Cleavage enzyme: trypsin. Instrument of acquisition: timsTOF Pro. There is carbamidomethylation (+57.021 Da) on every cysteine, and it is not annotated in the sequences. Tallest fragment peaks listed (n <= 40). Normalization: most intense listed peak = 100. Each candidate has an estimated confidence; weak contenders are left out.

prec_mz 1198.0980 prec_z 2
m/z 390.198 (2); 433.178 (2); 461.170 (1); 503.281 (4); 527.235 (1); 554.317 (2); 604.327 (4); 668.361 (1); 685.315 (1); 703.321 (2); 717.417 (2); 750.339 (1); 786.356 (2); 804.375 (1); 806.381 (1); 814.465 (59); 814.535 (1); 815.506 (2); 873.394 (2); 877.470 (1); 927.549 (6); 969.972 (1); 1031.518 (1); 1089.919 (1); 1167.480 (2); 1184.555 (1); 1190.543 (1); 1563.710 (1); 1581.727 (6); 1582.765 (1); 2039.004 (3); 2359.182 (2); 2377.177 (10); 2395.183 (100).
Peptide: DGLATSGTTSM(ox)ESTLIPLTLENK
Probability: 0.90
Molecular formula: C100H171N25O40S
Mass error: -0.9 ppm
Bond coverage: 10 of 22
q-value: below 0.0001
From protein: LOW QUALITY PROTEIN: apolipoprotein Bb, tandem duplicate 1 (apobb.1, A0A6P6RLQ1)
Observed mass: 2394.181 Da
Explained peaks: [(390.20, "y3+"), (503.28, "y4+"), (554.32, "internal PLTLE"), (604.33, "y5+"), (668.36, "internal PLTLEN"), (685.32, "b8-H2O+"), (703.32, "b8+"), (717.42, "y6+"), (786.36, "b9-H2O+"), (804.38, "b9+"), (814.47, "y7+"), (873.39, "b10-H2O+"), (927.55, "y8+"), (1167.48, "b12+"), (1563.71, "b16-H2O+"), (1581.73, "b16+"), (2039.00, "y19+"), (2395.18, "precursor+")]